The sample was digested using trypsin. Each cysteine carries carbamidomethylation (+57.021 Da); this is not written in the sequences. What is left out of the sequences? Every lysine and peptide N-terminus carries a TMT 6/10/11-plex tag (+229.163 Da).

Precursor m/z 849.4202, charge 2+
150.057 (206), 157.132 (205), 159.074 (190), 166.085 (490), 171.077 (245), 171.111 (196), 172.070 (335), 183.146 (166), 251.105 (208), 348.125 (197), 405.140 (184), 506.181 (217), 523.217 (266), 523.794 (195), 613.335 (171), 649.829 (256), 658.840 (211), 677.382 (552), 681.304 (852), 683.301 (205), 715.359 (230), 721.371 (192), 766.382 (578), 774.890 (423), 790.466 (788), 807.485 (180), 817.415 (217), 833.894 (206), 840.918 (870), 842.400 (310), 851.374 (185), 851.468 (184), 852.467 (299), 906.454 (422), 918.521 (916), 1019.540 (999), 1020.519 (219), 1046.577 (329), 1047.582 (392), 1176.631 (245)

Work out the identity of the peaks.
y1 150.057
y2 251.105
y5 523.217
b4 677.382
b5 790.466
b6 918.521
b7 1046.577
y3-17 348.125
y4-17 405.140
precursor-17(2+) 840.918
b7 iso1 1047.582

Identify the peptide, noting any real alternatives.
QFTALQQETGNTM (very strong)

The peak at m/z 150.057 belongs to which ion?
Peak at m/z 150.057, assigned y1: the last residue (M), charge 1+.

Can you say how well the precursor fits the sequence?
Compared with the calculated m/z (849.4219), the error amounts to -2.0 ppm.

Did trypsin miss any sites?
Zero missed sites.

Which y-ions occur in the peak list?
y1, y2 and y5.